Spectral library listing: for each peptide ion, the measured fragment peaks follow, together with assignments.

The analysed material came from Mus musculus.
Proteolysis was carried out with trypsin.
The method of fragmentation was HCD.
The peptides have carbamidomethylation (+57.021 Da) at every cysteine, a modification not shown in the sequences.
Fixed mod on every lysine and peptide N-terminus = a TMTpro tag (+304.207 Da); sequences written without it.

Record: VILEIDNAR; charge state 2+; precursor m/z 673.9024
147.076 : 43 / 158.092 : 28 [y1-NH3] / 175.119 : 113 [y1] / 229.129 : 18 [y2-NH3] / 232.177 : 38 / 244.129 : 155
246.156 : 20 [y2] / 305.214 : 35 [whole tag] / 343.173 : 37 [y3-NH3] / 360.199 : 316 [y3] / 376.288 : 49 [a1] / 404.283 : 147 [b1]
517.367 : 78 [b2] / 564.313 : 25 / 588.310 : 84 [y5] / 630.452 : 68 [b3] / 663.382 : 44 / 664.896 : 20 [precursor-H2O^2]
717.353 : 38 [y6] / 759.495 : 146 [b4] / 830.436 : 55 [y7] / 872.579 : 37 [b5] / 890.489 : 30 / 891.493 : 94
943.520 : 149 [y8] / 987.605 : 146 [b6] / 990.560 : 38 / 1042.588 : 32 / 1101.648 : 23 [b7] / 1103.601 : 19
1104.604 : 44 / 1115.625 : 46 / 1117.630 : 18 / 1167.638 : 28 / 1169.638 : 44 / 1172.681 : 26 [b8]
1184.663 : 266 / 1187.660 : 1000 / 1190.676 : 207 / 1216.659 : 75
Confidence in the match: firm

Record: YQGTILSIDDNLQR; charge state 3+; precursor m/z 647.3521
136.076 : 54 [immonium Y] / 173.129 : 138 [internal-LS-CO] / 175.119 : 137 [y1] / 201.123 : 74 [internal-LS] / 286.151 : 39 [y2-NH3] / 298.672 : 61
303.178 : 54 [y2] / 354.704 : 97 / 360.188 : 40 / 368.701 : 173 / 377.707 : 91 / 411.246 : 109
425.243 : 80 / 451.321 : 40 / 468.278 : 203 [b1] / 485.305 : 50 / 530.305 : 225 [y4] / 596.337 : 152 [b2]
645.331 : 257 [y5] / 653.357 : 207 [b3] / 710.378 : 70 / 726.411 : 77 [a4] / 732.421 : 42 / 736.395 : 498 [b4-H2O]
743.332 : 40 [y6-NH3] / 753.404 : 37 / 754.406 : 721 [b4] / 760.358 : 649 [y6] / 839.495 : 70 [a5] / 849.480 : 97 [b5-H2O]
867.490 : 462 [b5] / 873.443 : 331 [y7] / 942.464 : 56 [y8-H2O] / 943.450 : 46 [y8-NH3] / 960.474 : 1000 [y8] / 980.574 : 81 [b6]
1049.595 : 124 [b7-H2O] / 1055.548 : 48 [y9-H2O] / 1073.558 : 435 [y9] / 1186.643 : 58 [y10]
Confidence in the match: firm

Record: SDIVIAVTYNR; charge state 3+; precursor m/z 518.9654
136.076 : 22 [immonium Y] / 143.118 : 42 [internal-AV-CO] / 157.134 : 43 [internal-IA-CO] / 171.113 : 20 [internal-AV] / 175.119 : 65 [y1] / 185.129 : 57 [internal-IA]
185.165 : 22 [internal-IV-CO] / 201.123 : 15 [internal-VT] / 213.160 : 16 [internal-IV] / 237.123 : 18 / 272.136 : 44 [y2-NH3] / 272.161 : 16 [internal-AVT]
289.162 : 26 [y2] / 360.217 : 50 / 392.247 : 13 [b1] / 416.759 : 53 / 435.200 : 19 [y3-NH3] / 451.321 : 21
452.226 : 148 [y3] / 452.278 : 19 / 506.271 : 19 / 507.274 : 311 [b2] / 536.246 : 19 [y4-NH3] / 553.273 : 421 [y4]
592.363 : 37 [a3] / 619.354 : 32 / 620.358 : 673 [b3] / 634.331 : 22 [y5-H2O] / 652.341 : 479 [y5] / 691.432 : 45 [a4]
705.368 : 22 [y6-H2O] / 706.351 : 19 [y6-NH3] / 718.423 : 48 / 719.426 : 1000 [b4] / 723.378 : 614 [y6] / 818.451 : 13 [y7-H2O]
832.510 : 93 [b5] / 836.463 : 327 [y7] / 903.548 : 82 [b6] / 935.531 : 21 [y8]
Confidence in the match: firm

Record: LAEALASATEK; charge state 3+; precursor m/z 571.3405
120.081 : 139 / 159.077 : 40 [internal-AS] / 159.092 : 35 / 245.095 : 35 / 246.156 : 44 / 254.150 : 55
305.215 : 63 [whole tag] / 345.212 : 148 / 367.722 : 51 [y4-H2O^2] / 401.754 : 157 / 411.238 : 44 [y5-H2O^2] / 418.299 : 141 [b1]
437.272 : 60 / 451.320 : 542 [y1] / 477.722 : 73 / 489.336 : 67 [b2] / 508.342 : 52 / 531.383 : 77
562.352 : 45 [y2-H2O] / 580.363 : 287 [y2] / 598.389 : 67 / 609.299 : 45 / 618.379 : 321 [b3] / 680.396 : 52
681.411 : 396 [y3] / 689.416 : 1000 [b4] / 710.346 : 101 / 734.436 : 58 [y4-H2O] / 747.433 : 44 / 752.447 : 91 [y4]
759.494 : 206 / 794.438 : 45 / 802.500 : 250 [b5] / 821.469 : 102 [y5-H2O] / 839.480 : 109 [y5] / 873.537 : 114 [b6]
892.505 : 43 [y6-H2O] / 908.480 : 42 / 942.559 : 56 [b7-H2O] / 960.571 : 36 [b7]
Confidence in the match: firm